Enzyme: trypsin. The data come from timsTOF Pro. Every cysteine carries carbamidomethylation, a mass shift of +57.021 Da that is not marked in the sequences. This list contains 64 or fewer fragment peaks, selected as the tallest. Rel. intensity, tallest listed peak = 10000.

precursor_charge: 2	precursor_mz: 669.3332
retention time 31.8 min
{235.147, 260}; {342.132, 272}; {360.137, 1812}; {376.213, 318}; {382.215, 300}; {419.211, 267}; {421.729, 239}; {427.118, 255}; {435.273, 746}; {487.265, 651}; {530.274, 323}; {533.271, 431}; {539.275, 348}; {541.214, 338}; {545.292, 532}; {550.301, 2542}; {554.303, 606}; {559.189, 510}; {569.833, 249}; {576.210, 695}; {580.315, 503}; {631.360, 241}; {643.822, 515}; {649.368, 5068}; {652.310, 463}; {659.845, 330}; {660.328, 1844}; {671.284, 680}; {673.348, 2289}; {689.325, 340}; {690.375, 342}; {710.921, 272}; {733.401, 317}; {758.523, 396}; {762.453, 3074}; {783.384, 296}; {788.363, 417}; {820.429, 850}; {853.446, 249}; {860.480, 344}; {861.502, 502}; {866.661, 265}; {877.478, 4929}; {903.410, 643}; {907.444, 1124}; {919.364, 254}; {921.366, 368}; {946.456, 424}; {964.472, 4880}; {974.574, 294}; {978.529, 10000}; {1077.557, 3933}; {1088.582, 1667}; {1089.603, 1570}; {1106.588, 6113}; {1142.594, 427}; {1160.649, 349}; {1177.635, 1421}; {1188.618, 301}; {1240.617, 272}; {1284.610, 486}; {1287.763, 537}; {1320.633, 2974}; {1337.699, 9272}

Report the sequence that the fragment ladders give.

The 2+ precursor at m/z 669.3332 corresponds to a neutral mass of 1336.652 Da.

The y-ion series, read from the C-terminus, with a start of 19.018 (water plus a proton):
y ion 435.273: +416.255 = a gap, not read here
y ion 550.301: +115.028 = D
y ion 649.368: +99.067 = V
y ion 762.453: +113.085 = L/I
y ion 877.478: +115.025 = D
y ion 978.529: +101.051 = T
y ion 1106.588: +128.059 = Q
y ion 1177.635: +71.047 = A
Subtract the last y ion from the whole peptide (MH+): 160.02 = C(+57.02)

b series from the N-terminal end, starting value H+ (1.007):
b ion 360.137: +359.130 = a gap, not read here
b ion 576.210: +216.073 = a gap (could be D + T, or E + S, in either order)
b ion 788.363: +212.153 = a gap (could be L/I + V, in either order)

From these steps alone: CAQTDLVD[gap 416.255]. L stands for leucine or isoleucine, which have the same mass.

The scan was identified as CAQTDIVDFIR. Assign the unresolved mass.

416.255: FIR, 416.254 by calculation
The peptide's calculated mass is 1336.645 Da.

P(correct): 99%
Fragment matches: 435.273 = y3, 550.301 = y4, 649.368 = y5, 762.453 = y6, 877.478 = y7, 978.529 = y8, 1106.588 = y9, 1177.635 = y10, 360.137 = b3, 576.210 = b5, 788.363 = b7, 533.271 = y4-NH3, 631.360 = y5-H2O, 1088.582 = y9-H2O, 580.315 = y10-H2O++, 559.189 = b5-NH3, 671.284 = b6-H2O, 660.328 = precursor-H2O++